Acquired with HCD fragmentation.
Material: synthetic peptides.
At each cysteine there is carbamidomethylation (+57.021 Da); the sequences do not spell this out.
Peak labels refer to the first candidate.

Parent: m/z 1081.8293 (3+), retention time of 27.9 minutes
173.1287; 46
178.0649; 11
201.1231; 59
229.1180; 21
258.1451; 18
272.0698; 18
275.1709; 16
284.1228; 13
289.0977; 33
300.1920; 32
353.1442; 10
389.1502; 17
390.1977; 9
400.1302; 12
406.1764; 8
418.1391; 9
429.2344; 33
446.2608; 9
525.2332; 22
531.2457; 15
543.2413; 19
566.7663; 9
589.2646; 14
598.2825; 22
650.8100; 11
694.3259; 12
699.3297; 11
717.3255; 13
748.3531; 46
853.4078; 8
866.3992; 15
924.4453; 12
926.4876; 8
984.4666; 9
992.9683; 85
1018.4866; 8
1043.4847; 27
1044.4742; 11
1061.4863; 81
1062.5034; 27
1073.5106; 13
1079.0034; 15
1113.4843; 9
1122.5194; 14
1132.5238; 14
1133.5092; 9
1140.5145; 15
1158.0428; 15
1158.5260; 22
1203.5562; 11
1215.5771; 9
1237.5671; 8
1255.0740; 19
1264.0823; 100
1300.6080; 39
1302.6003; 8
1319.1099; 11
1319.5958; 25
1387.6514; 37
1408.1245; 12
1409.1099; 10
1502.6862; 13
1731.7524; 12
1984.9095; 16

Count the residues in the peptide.
It contains 32 residues.

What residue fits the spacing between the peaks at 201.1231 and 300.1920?
Observed difference: 99.0689. Matching residue: valine (V). Residue mass: 99.0684.

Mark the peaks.
275.1709  y2 +QK
390.1977  y3 +D
748.3531  y6 +SRD
1061.4863  y9 +PTD
531.2457  y9^2+
1132.5238  y10 +A
566.7663  y10^2+
1203.5562  y11 +A
1300.6080  y12 +P
650.8100  y12^2+
1387.6514  y13 +S
694.3259  y13^2+
1502.6862  y14 +D
1731.7524  y17 +GTA
866.3992  y17^2+
1984.9095  y20 +PGV
992.9683  y20^2+
1043.4847  y21^2+ +T
1079.0034  y22^2+ +A
1122.5194  y23^2+ +S
1158.0428  y24^2+ +A
1264.0823  y26^2+ +PD
1408.1245  y28^2+ +CQ
201.1231  b2 +SI
300.1920  b3 +V
429.2344  b4 +E
589.2646  b5 +C
717.3255  b6 +Q
1158.5260  b11
258.1451  y2-NH3
1044.4742  y9-NH3
1255.0740  y26-H2O^2+
1319.1099  y27-H2O^2+
1319.5958  y27-NH3^2+
1140.5145  b11-H2O
173.1287  a2
229.1180  int VE
284.1228  int PDA
289.0977  int CQ
389.1502  int VEC
400.1302  int ECQ-H2O
418.1391  int ECQ
543.2413  int PDASAT

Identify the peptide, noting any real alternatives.
SIVECQPDASATPGVGTADSPAAPTDSRDDQK
How sure: 0.99
Other candidates: none

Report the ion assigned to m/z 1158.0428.
What appears at m/z 1158.0428 is y24^2+, namely the last 24 residues (ASATPGVGTADSPAAPTDSRDDQK), charge 2+.